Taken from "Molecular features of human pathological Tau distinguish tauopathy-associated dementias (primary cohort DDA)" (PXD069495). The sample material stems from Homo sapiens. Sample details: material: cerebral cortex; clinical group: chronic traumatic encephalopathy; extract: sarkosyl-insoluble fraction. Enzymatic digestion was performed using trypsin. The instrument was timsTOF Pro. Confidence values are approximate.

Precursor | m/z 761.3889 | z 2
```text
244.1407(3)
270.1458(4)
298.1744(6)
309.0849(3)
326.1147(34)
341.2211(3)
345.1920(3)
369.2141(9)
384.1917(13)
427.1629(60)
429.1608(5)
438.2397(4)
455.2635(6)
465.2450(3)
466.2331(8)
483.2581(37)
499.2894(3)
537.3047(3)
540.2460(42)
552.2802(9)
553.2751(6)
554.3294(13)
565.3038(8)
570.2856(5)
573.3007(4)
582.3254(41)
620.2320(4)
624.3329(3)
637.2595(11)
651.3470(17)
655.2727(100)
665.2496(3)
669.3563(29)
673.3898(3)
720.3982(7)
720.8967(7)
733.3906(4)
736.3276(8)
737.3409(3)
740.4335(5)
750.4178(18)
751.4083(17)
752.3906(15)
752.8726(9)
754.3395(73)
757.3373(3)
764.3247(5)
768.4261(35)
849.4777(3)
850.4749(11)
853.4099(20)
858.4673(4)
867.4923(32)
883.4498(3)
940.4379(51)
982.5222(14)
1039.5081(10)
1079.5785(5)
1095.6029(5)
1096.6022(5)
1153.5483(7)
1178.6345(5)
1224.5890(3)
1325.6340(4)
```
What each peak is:
* 326.1147 = y_2 +C(+47.98)R
* 427.1629 = y_3 +T
* 540.2460 = y_4 +L
* 655.2727 = y_5 +D
* 754.3395 = y_6 +V
* 853.4099 = y_7 +V
* 940.4379 = y_8 +S
* 1039.5081 = y_9 +V
* 1153.5483 = y_10 +N
* 1224.5890 = y_11 +A
* 1325.6340 = y_12 +T
* 298.1744 = b_3 +VPT
* 369.2141 = b_4 +A
* 483.2581 = b_5 +N
* 582.3254 = b_6 +V
* 669.3563 = b_7 +S
* 768.4261 = b_8 +V
* 867.4923 = b_9 +V
* 982.5222 = b_10 +D
* 1095.6029 = b_11 +L
* 309.0849 = y_2-NH3
* 637.2595 = y_5-H2O
* 736.3276 = y_6-H2O
* 465.2450 = b_5-H2O
* 466.2331 = b_5-NH3
* 565.3038 = b_6-NH3
* 651.3470 = b_7-H2O
* 750.4178 = b_8-H2O
* 751.4083 = b_8-NH3
* 849.4777 = b_9-H2O
* 850.4749 = b_9-NH3
* 1178.6345 = b_12-H2O
* 341.2211 = a_4
* 455.2635 = a_5
* 554.3294 = a_6
* 740.4335 = a_8
* 752.8726 = precursor-NH3++
* 270.1458 = int. PTA
* 570.2856 = int. PTANVS
* 1096.6022 = b_11 M+1
Best hit: VPTANVSVVDLTC(+47.98)R (confidence 85%)
PTMs: trioxidation on C13
Elemental formula: C62H108N18O24S
Error: +8.4 ppm
Intensity explained: 86%
Backbone bonds with an ion: 11 of 13
Taxon: Homo sapiens
Measured neutral mass: 1520.763 Da
Order not fixed by the main ion series: V1-P2, C13-R14